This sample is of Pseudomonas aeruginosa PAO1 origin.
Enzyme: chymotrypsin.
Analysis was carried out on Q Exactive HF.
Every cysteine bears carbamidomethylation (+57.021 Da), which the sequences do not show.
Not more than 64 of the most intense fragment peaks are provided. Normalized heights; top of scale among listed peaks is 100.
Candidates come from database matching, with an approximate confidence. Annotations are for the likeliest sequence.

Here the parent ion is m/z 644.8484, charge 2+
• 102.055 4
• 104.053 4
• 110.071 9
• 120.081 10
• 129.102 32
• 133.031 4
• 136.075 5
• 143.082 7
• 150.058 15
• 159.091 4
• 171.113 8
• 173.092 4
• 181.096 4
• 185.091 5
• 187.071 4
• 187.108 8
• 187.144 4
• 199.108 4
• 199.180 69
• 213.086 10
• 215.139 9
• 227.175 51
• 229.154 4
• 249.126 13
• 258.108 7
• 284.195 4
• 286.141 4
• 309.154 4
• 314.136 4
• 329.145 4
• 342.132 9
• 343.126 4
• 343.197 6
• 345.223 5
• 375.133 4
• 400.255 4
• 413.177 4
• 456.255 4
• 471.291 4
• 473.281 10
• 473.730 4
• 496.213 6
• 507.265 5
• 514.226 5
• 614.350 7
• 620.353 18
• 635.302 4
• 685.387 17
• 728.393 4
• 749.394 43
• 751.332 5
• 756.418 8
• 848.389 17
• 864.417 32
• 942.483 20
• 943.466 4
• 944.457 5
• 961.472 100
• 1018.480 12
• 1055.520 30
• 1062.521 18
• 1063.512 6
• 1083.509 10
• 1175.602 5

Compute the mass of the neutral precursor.
The expression (m/z − 1.00728) × 2 evaluates to 1287.682 Da.

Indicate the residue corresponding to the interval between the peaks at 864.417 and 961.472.
The gap is 97.055, which matches proline (P), residue mass 97.053.

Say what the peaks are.
102.055 is Imm-E, 120.081 is Imm-F, 171.113 is internal-TP-CO, 181.096 is internal-TP-H2O, 185.091 is internal-PD-CO, 187.144 is internal-LT-CO, 199.108 is internal-TP, 199.180 is a2, 213.086 is internal-PD, 215.139 is internal-LT, 227.175 is b2, 314.136 is internal-TPD, 345.223 is y3, 456.255 is y4-NH3, 473.281 is y4, 620.353 is y5, 749.394 is y6, 864.417 is y7, 943.466 is y8-H2O, 961.472 is y8, 1062.521 is y9, 1175.602 is y10

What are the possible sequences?
ILTPDEFQGRL, 0.99

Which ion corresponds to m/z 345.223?
The peak at m/z 345.223 belongs to y3, i.e. the last 3 residues (GRL), charge 1+.